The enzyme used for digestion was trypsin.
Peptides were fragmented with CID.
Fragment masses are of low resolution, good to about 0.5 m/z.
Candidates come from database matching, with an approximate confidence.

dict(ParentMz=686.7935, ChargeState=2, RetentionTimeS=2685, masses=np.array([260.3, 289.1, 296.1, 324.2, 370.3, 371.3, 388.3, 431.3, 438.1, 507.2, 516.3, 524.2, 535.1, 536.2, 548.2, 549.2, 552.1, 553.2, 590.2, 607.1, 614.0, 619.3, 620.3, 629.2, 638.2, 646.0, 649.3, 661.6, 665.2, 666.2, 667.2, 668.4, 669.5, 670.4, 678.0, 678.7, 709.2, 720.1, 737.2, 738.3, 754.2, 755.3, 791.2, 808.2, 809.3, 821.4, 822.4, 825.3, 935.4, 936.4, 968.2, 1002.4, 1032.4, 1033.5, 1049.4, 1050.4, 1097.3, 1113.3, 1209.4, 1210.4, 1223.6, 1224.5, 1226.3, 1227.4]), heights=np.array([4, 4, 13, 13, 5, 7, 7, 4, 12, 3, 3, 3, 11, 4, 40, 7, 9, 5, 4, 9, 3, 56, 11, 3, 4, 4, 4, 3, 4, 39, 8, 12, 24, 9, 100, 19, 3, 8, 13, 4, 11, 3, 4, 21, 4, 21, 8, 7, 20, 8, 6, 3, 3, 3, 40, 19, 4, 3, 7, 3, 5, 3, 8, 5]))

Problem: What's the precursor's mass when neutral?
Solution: First m/z − 1.00728, then × 2: 1371.572 Da.

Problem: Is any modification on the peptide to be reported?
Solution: Yes. On the peptide: carbamidomethylation on C1 and carbamidomethylation on C8.

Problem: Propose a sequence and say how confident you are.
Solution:
1) C(cam)YNNMAAC(cam)QLK	almost certain, 99%

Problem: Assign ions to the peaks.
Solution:
260.3: y2
388.3: y3
548.2: y4
619.3: y5
821.4: y7
935.4: y8
1049.4: y9
607.1: y10^2
324.2: b2
438.1: b3
552.1: b4
754.2: b6
825.3: b7
1113.3: b9
1226.3: b10
371.3: y3-NH3
1032.4: y9-NH3
535.1: b4-NH3
665.2: b5-H2O
666.2: b5-NH3
737.2: b6-NH3
808.2: b7-NH3
968.2: b8-NH3
1209.4: b10-NH3
296.1: a2
524.2: a4
678.0: precursor-H2O^2
678.7: precursor-NH3^2
536.2: b4-NH3 iso1
549.2: y4 iso1
620.3: y5 iso1
667.2: b5-NH3 iso1
738.3: b6-NH3 iso1
755.3: b6 iso1
809.3: b7-NH3 iso1
822.4: y7 iso1
936.4: y8 iso1
1050.4: y9 iso1
1210.4: b10-NH3 iso1
1227.4: b10 iso1

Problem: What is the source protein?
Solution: peptidylprolyl isomerase (A0A8W8I0U9), residues 365 to 375; the same sequence is also encoded elsewhere (other genes: 4).

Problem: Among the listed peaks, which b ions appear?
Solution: b2, b3, b4, b6, b7, b9 and b10.

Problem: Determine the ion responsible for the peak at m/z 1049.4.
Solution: Identity of m/z 1049.4: y9 - the last 9 residues (NNMAACQLK), charge 1+.